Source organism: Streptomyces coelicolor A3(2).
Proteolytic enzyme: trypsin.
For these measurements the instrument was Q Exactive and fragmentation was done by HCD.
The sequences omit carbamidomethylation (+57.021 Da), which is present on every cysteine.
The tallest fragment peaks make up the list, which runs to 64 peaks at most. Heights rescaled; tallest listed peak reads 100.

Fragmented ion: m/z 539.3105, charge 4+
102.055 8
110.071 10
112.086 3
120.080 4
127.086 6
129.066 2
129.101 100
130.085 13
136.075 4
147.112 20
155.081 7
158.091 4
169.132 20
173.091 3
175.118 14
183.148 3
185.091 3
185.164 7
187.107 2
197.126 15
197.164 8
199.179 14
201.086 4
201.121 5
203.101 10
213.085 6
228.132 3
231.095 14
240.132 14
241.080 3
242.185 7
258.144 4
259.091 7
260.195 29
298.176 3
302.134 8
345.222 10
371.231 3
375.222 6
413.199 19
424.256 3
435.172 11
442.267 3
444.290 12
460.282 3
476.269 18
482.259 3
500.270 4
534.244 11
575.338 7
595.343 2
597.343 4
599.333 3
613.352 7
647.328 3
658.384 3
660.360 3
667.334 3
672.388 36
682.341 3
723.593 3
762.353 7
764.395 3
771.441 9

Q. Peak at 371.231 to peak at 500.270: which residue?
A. The gap comes to 129.039. The residue that fits is glutamate (E), residue mass 129.043.

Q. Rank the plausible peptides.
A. LKEELVTEAEKLVPVTDLK 99%

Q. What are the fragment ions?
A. y1-H2O (129.10); y6 (672.39); y2 (260.20); y1 (147.11); internal PVTD (413.20); y4 (476.27); y1-NH3 (130.09); y14 2+ (771.44); E immonium (102.06); internal TEA (302.13); b2 (242.19); b5 (613.35); y5 (575.34); y3 (375.22); b4 (500.27); b4-H2O (482.26); b5-H2O 2+ (298.18); b3 (371.23); internal AEKL (442.27); y16 3+ (595.34)